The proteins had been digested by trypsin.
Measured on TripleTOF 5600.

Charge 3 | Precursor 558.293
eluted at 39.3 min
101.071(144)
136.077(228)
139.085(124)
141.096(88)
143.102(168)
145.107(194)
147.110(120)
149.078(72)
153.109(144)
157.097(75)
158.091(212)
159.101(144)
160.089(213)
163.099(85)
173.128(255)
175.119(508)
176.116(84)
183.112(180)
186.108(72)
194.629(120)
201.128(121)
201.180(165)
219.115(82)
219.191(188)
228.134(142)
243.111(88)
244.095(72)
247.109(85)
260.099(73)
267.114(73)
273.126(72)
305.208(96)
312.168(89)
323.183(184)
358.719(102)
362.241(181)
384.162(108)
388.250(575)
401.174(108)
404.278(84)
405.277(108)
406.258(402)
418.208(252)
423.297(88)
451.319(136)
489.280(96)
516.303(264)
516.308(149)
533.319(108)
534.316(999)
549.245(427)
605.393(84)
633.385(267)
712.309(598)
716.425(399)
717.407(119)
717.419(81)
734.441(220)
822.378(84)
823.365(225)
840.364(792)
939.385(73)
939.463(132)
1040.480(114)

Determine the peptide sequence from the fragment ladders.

For precursor m/z 558.293 and charge 3+: neutral mass 1671.857 Da.

y fragments, read from the C-terminus, starting with one water and one proton (19.018):
y1 175.119: +156.101 = R
y3 418.208: +243.089 = a gap that fits D + Q, or E + N, or G + W (order open)
y4 549.245: +131.037 = M
y5 712.309: +163.064 = Y
y6 840.364: +128.055 = Q
y8 1040.480: +200.116 = a gap that fits L/I + S, or T + V (order open)
Mass difference, last y ion to MH+: 632.38 = a gap, left open

Reading from the N-terminal end, the b series starts at a proton (1.007):
b1 406.258: +405.251 = T with the terminal +304.21
b2 534.316: +128.058 = Q
b3 633.385: +99.069 = V
b4 734.441: +101.056 = T

b 734.441 plus y 840.364 differs from the neutral mass plus two protons by 99.07 = V

Sequence with mass gaps: [iTRAQ8plex]-TQVTVQYM<243.089>R.

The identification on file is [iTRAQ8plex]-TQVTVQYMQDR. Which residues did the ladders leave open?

Gap 243.089 -> QD (243.086)
Peptide mass: 1671.856 Da (calculated).

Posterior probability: 0.99
Identified fragments:
101.07  imm Q
136.08  imm Y
158.09  y1-17
175.12  y1
228.13  int. QV
244.10  int. QD
401.17  y3-17
406.26  b1
418.21  y3
516.31  b2-18
534.32  b2
549.25  y4
605.39  a3
633.39  b3
712.31  y5
716.43  b4-18
717.41  b4-17
734.44  b4
840.36  y6
1040.48  y8